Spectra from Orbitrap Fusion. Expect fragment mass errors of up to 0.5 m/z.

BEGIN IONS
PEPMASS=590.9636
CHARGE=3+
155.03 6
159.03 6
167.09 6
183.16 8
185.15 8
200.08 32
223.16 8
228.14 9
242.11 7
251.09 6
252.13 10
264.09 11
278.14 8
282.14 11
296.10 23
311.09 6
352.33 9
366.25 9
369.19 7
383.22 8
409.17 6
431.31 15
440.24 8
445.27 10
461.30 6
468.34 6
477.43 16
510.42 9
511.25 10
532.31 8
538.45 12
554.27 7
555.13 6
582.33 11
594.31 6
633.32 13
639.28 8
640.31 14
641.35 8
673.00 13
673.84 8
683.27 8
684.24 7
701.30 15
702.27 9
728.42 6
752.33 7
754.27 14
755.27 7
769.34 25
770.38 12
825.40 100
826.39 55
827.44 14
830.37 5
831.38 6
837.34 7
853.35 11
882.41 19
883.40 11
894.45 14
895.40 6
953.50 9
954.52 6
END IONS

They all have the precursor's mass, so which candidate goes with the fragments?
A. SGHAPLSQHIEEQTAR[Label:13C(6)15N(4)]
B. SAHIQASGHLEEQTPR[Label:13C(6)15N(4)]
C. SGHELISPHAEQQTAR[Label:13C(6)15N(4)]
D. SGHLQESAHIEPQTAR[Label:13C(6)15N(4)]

B.

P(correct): 0.99
Assigned peaks:
b2	159.03
y1-H2O	167.09
y1	185.15
y2-H2O	264.09
b3-H2O	278.14
y2	282.14
b3	296.10
y3	383.22
b4	409.17
b9 2+	445.27
y8 2+	510.42
y4	511.25
y14 3+ or y9 2+	538.45
y10 2+	582.33
y5	640.31
y12-H2O 2+	673.00
y6	769.34
y6 isotope	770.38
y7	882.41
y7 isotope	883.40